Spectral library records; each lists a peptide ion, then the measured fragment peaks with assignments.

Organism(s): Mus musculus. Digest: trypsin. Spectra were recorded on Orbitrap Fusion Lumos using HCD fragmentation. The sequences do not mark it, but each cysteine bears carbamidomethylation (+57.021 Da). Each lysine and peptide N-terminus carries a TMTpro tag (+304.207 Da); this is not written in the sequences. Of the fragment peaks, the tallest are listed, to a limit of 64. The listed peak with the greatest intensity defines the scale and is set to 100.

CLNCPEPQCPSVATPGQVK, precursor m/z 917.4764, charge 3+
115.086 4
158.964 6
167.082 7 internal-PS-H2O
175.119 5
178.257 16
178.267 8
185.092 6 internal-PS
199.108 7 internal-TP
226.119 36 internal-PQ
227.102 8 internal-PE
230.171 12
243.145 10
258.090 4 internal-CP
266.151 10 internal-PSV-H2O
283.141 14 internal-PGQ
284.161 8 internal-PSV
295.140 7
305.214 8 cleaved tag
323.225 4
327.112 5 internal-CPS-H2O
345.124 6 internal-CPS
346.691 4
355.199 7 internal-PSVA
358.156 9
381.201 4
382.210 4 internal-PGQV
386.150 32 internal-PQC
416.765 11 y5^2+
426.180 7
426.706 10
433.274 4
451.320 51 y1
456.246 5 internal-PSVAT
465.247 21 b1
550.342 5
550.390 23 y2
552.224 4
578.329 14 b2
661.422 4 y3-NH3
678.447 6 y3
692.373 33 b3
717.406 6
732.327 4
735.472 17 y4
761.393 7
809.484 5
824.410 25 a4
832.523 100 y5
852.404 55 b4
908.490 4
914.390 4
933.569 13 y6
1004.612 15 y7
1010.708 4
1050.511 18 a6
1061.468 7 b6-NH3
1077.503 4
1078.499 84 b6
1287.766 8 y10
1303.601 12 b8
1435.646 4
1676.737 5
1677.746 7
1679.753 4
ID confidence: 90%

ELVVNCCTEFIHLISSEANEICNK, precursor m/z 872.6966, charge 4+
100.861 5
102.882 5
107.601 6
109.065 6
110.071 14 imm. H
119.721 7
125.899 6
136.320 7
138.231 8
141.820 9
157.129 10
158.964 14
160.259 8
172.973 8
173.384 9
178.256 100
178.266 94
202.412 8
203.880 8
213.979 9
224.963 9
226.081 8 internal-NE-H2O
226.125 8
244.093 10 internal-NE
272.143 12
305.215 14 cleaved tag
337.464 10
363.199 12 y3^2+
364.237 11 internal-IHL
375.156 12
388.289 18
434.258 17 b1
438.777 12
451.320 48 y1
547.342 30 b2
565.364 58 y2
646.412 49 b3
648.870 11
708.367 29 y3-NH3
725.393 98 y3
745.479 39 b4
838.480 12 y4
859.524 22 b5
884.431 21
903.942 28 b12^2+
904.447 55 b12^2+ isotope
960.487 28 b13^2+
1017.029 17 b14^2+
1017.534 40 b14^2+ isotope
1061.052 20
1095.556 13 b16-NH3^2+
1204.599 28
1261.642 16
1326.148 15
1622.542 11
1670.828 16
1694.639 11
ID confidence: 99%

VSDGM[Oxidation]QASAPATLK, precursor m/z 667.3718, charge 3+
110.071 9
136.076 8
141.102 8
167.055 5
169.097 8
175.119 36
178.053 6
178.259 20
183.087 7
200.114 7
210.025 5
212.103 7
230.171 11
239.095 6
270.145 7 internal-PAT
305.214 10 cleaved tag
323.225 18
341.018 6
350.701 16
355.069 10
359.029 48
369.210 5
372.220 5
382.217 13
396.698 8
404.283 12 b1
405.703 16
408.270 7 y5-H2O^2+
414.217 11
417.274 6 y5^2+
437.733 11
451.320 50 y1
469.733 6
499.251 7
505.251 10
511.234 6
564.404 16 y2
606.342 9 b3
611.317 6
637.295 20
645.826 43
649.379 7
650.305 6
651.400 5
654.321 13
658.816 100
663.364 31 b4
665.452 24 y3
680.337 29
736.491 11 y4
737.364 9
741.921 6
767.405 5
795.361 9
810.394 24 b5
833.542 51 y5
835.488 12
924.404 7
991.614 6 y7
1021.459 22
1116.533 6
1134.548 6
1142.512 14
1167.564 6 b9
ID confidence: 99%

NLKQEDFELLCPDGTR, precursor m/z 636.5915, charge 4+
102.055 12 imm. E
104.053 17
110.071 4
120.081 19 imm. F
136.076 70
158.964 3
175.119 4 y1
178.053 3
178.257 13
178.267 7
183.149 4
199.071 12
210.025 7
217.082 4
230.171 6
267.117 4
273.138 4 y5^2+
277.118 3
305.215 7 cleaved tag
322.221 3
333.188 26 y3
348.257 16
350.683 23
353.154 3 y6^2+
355.124 2 internal-QED-H2O
359.688 9
373.135 3 internal-QED
388.288 7
415.205 6
419.257 10 b1
424.210 9
433.215 3
448.216 5 y4
451.320 16
482.826 27 b3^2+
528.243 4 y5-NH3
532.341 3 b2
545.268 31 y5
546.855 16 b4^2+
548.301 12
564.406 6
611.377 9 b5^2+
631.338 4
649.349 20
651.437 6
668.890 36 b6^2+
705.299 26 y6
718.370 18
736.380 8
742.423 10 b7^2+
792.947 5
806.946 42 b8^2+
818.381 12 y7
837.428 6
847.413 8
849.993 3
863.490 13 b9^2+
865.423 100
931.467 6 y8
968.466 6
996.463 64
1060.511 3 y9
1131.528 4
1159.527 8
ID confidence: 99%

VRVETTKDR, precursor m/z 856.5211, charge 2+
160.143 1
171.954 1
175.119 30 y1
178.254 2
178.263 18
186.672 2
193.862 2
230.170 7
235.250 2
280.221 2
305.216 3 cleaved tag
318.574 2
323.225 4
342.105 2
348.257 3
376.288 3 a1
404.282 4 b1
405.541 2
407.548 2
518.363 3
560.386 5 b2
660.429 2
697.457 7
732.929 6
741.939 2
747.447 3
760.506 2
768.941 2
769.463 33 b8^2+
770.447 4
777.978 4
778.468 13
788.497 8 b4
825.502 2
825.994 8
826.504 27
834.507 20
838.998 11
847.420 2
847.513 55 prec-H2O^2+
848.006 100 prec-NH3^2+
871.887 2
905.287 2
924.546 5 y5
929.674 2
1053.586 2 y6
1152.653 5 y7
1377.789 3
1380.798 3
1382.808 6
1383.790 3
1400.807 3
1465.912 2
1493.877 5
1495.866 5
1520.880 6 b8-NH3
1522.860 2
1534.873 6
1536.879 6
1537.912 26 b8
1538.882 9
1539.894 14
1555.926 3
1650.885 2
ID confidence: 95%

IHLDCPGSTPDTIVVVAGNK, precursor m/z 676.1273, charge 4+
120.081 9
136.076 9
159.092 10
166.061 9
171.149 9
175.119 10
178.258 23
213.087 12
230.171 21
234.124 9
251.151 39
288.203 18
305.215 22 cleaved tag
323.226 39
364.235 22
388.289 25
434.258 10
451.320 55 y1
479.261 11
524.345 16
533.325 10
533.601 11
540.842 18
550.390 10
565.364 28 y2
573.879 30
575.859 11
605.360 12 y3-NH3
622.385 100 y3
632.396 21
639.293 20
643.332 15 b9^2+
654.827 35
655.034 11
655.302 31
655.408 11
667.362 57
686.348 24
693.423 54 y4
719.348 31
719.427 19
737.423 10
749.372 18 b11^2+
750.469 18
769.872 12
783.869 44
790.890 39 b12-H2O^2+
792.489 12 y5
799.895 38 b12^2+
834.388 15
839.384 9
842.438 12
847.432 22 b13-H2O^2+
847.945 18
848.139 19
848.391 55
856.437 64 b13^2+
892.479 9
905.972 66 b14^2+
921.909 12
955.508 21 b15^2+
963.437 12
1046.516 11
1191.644 9
ID confidence: 99%